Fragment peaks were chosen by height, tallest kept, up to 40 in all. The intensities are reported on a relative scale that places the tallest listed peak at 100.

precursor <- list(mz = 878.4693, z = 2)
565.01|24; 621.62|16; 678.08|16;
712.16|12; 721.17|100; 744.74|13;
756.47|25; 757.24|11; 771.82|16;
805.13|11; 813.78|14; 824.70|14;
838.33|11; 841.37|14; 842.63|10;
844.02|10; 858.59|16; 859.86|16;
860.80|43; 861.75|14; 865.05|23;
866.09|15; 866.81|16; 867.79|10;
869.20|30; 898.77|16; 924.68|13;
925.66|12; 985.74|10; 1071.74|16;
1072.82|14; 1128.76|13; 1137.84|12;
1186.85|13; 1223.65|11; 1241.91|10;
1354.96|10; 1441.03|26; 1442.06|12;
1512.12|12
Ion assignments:
898.77  y9+
1441.03  y15+
721.17  y15++
1512.12  y16+ +A
805.13  y17++ +P
858.59  b9+
1128.76  b12+ +AQA
1241.91  b13+ +L
1354.96  b14+ +I
1223.65  b13-H2O+
869.20  precursor-H2O++
1442.06  y15+ isotope
Ranking:
1. FPAPGSGEDAQALIAIAK: 90%
Modified residues: none | Bonds covered: 7 of 17 | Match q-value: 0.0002 | Residues whose order the peaks leave open: P4-D9, A10-A12, A15-K18

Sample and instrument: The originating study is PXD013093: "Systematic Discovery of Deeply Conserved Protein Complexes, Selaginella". The sample was obtained from Selaginella moellendorffii. Conditions of this sample: run type: fraction series; material: green tissue; extract: native protein extract, size exclusion chromatography; fraction: SEC fraction 04. Enzyme used for proteolysis: trypsin. The data come from Orbitrap Fusion Lumos. Fragments were measured at unit resolution, so match them within 0.5 m/z.